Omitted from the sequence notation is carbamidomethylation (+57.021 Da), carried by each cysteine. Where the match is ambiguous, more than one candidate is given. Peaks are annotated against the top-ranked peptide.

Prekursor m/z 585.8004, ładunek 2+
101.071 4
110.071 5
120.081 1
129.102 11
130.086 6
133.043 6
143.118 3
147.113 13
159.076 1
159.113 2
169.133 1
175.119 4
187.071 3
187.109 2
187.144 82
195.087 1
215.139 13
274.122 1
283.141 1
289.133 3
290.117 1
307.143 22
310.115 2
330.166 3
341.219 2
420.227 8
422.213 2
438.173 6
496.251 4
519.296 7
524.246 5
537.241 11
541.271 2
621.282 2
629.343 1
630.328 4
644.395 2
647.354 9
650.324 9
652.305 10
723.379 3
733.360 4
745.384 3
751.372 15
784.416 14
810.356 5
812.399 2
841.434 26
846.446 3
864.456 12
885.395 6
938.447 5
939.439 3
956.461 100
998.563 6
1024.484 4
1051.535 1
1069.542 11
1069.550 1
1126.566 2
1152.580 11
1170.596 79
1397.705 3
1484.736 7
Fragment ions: 147.113 = y1+ | 307.143 = y2+ | 420.227 = y3+ | 519.296 = y4+ | 647.354 = y5+ | 784.416 = y6+ | 841.434 = y7+ | 956.461 = y8+ | 1069.550 = y9+ | 215.139 = b2+ | 330.166 = b3+ | 524.246 = b5+ | 652.305 = b6+ | 751.372 = b7+ | 864.456 = b8+ | 1024.484 = b9+ | 129.102 = y1-H2O+ | 130.086 = y1-NH3+ | 289.133 = y2-H2O+ | 290.117 = y2-NH3+ | 630.328 = y5-NH3+ | 938.447 = y8-H2O+ | 939.439 = y8-NH3+ | 1051.535 = y9-H2O+ | 733.360 = b7-H2O+ | 846.446 = b8-H2O+ | 187.144 = a2+ | 496.251 = a5+ | 723.379 = a7+ | 1170.596 = prec+ | 195.087 = int(GH) | 274.122 = int(LC) | 310.115 = int(DGH) | 341.219 = int(QVL) | 422.213 = int(GHQV) | 438.173 = int(DGHQ) | 101.071 = immonium Q | 110.071 = immonium H | 133.043 = immonium C(cam)
Call: TIDGHQVLCK
Confidence: 99%
Formula: C49H83N15O16S
Precursor error: -0.0 ppm
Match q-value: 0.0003
Order taken from the database: none

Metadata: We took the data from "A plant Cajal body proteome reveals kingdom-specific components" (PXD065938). The origin of the sample is Nicotiana benthamiana. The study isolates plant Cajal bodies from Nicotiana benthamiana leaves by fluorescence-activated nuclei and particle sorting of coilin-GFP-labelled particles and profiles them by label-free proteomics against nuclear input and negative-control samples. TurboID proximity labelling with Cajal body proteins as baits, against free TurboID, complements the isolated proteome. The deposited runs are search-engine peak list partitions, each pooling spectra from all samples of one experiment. Sample details: material: leaf nuclear fractions and isolated Cajal bodies; extract: fluorescence-activated sorted nuclei and particles, crosslink reversed; method: label-free, Orbitrap Exploris 480, top20 HCD; pooled peak list. Cleaved with trypsin. Charge deconvolution was applied to those fragments whose charge was readable.